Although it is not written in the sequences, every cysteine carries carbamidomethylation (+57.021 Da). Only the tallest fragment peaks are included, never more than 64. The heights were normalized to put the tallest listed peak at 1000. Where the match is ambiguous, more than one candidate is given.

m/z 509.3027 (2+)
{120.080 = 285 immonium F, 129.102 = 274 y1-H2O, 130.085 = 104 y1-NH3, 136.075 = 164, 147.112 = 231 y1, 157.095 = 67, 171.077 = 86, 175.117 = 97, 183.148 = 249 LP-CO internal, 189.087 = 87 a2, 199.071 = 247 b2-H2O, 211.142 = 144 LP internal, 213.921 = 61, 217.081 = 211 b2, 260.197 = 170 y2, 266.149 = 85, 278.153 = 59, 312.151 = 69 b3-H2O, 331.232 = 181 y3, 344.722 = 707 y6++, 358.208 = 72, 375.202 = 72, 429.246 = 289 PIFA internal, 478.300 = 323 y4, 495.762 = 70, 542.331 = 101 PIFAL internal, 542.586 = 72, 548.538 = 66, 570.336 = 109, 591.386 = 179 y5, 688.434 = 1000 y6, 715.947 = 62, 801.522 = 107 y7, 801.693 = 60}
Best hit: ESLPIFALK
Certainty: 0.99
Modified residues: none; Monoisotopic mass: 1016.5906 Da; Share of listed intensity explained: 80%; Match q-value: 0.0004

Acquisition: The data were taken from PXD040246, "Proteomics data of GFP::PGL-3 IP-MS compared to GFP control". This sample is of Caenorhabditis elegans origin. Experimental condition: material: embryos; treatment: heat stress (26 °C); extract: GFP-Trap immunoprecipitation. Cleavage enzyme: trypsin. Run on Orbitrap Exploris 480, fragmented with HCD.